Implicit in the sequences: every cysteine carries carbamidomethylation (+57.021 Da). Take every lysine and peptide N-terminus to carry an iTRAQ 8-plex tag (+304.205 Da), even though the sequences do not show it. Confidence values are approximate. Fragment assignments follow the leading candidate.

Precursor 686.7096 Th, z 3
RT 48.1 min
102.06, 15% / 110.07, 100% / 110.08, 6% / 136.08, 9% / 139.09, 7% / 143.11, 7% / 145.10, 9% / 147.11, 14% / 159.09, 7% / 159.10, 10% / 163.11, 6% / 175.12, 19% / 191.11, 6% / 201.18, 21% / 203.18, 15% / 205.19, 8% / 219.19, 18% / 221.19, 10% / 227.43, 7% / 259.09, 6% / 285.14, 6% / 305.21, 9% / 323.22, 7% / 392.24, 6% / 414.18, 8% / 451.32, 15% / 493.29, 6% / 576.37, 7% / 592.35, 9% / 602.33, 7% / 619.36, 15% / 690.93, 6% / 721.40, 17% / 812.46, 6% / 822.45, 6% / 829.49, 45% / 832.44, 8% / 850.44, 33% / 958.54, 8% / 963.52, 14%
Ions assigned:
immonium E 102.06
immonium H 110.07
y1 175.12
int. EE 259.09
tag ion 305.21
b1 392.24
b2 493.29
b3 592.35
y5-NH3 602.33
y5 619.36
b4 721.40
y7-NH3 812.46
a5 822.45
y7 829.49
b5-H2O 832.44
b5 850.44
y8 958.54
b6 963.52
Putative peptide: STVEELHEPIPSLFR (prob. 99%)
Chemical formula: C86[13C]7H148N23[15N]O28
Error: -1.5 ppm
Share of listed intensity explained: 61%
Bonds covered: 10 of 14
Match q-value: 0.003
Neutral mass: 2057.107 Da
Order taken from the database: P9-I10, P11-F14

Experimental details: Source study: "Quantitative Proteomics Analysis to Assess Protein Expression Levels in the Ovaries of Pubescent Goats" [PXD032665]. Biological source: Capra hircus. Conditions of this sample: strain: Anhui white goat; material: ovary; itraq mix: prepubertal and pubertal ovaries. The enzyme used for digestion was trypsin. Instrument: Q Exactive HF.